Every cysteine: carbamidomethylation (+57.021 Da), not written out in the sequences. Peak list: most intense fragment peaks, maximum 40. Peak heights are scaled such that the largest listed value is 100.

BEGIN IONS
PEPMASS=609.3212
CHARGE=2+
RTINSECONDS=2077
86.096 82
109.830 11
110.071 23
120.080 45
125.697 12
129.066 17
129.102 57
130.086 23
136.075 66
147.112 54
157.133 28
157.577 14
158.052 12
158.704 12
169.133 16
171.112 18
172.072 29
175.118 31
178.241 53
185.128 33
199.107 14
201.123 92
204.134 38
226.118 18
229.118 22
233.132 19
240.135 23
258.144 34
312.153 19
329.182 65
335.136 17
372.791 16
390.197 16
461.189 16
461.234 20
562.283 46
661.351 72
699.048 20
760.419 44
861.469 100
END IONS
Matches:
* AGDLTVVTAADGK, 99%
PTMs: none; Elemental formula: C51H88N14O20; Theoretical neutral mass: 1216.6299 Da; Error: -1.7 ppm; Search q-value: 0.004; Peptide ends: one end was not made by the enzyme; Order not fixed by the main ion series: A1-G2, D3-L4, A10-D11
Interpreted peaks: {"861.469": "y9", "86.096": "imm(L/I)", "661.351": "y7", "129.102": "y1-H2O", "147.112": "y1", "562.283": "y6", "760.419": "y8", "204.134": "y2", "130.086": "y1-NH3", "461.234": "y5", "129.066": "b2", "390.197": "y4"}

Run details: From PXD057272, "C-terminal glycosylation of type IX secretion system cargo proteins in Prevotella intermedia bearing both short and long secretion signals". The sample under study is from Prevotella intermedia ATCC 25611 = DSM 20706. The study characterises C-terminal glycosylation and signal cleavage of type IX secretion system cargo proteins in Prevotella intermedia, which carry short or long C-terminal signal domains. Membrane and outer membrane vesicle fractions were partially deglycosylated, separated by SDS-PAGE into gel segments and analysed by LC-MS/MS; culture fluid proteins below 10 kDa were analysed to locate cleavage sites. Recorded for this sample: strain: ATCC 25611; medium: brain-heart infusion and tryptic soy broth with hemin, vitamin K and cysteine; time: 24 h growth. Cleavage enzyme: trypsin. Instrument used: Orbitrap Fusion Lumos.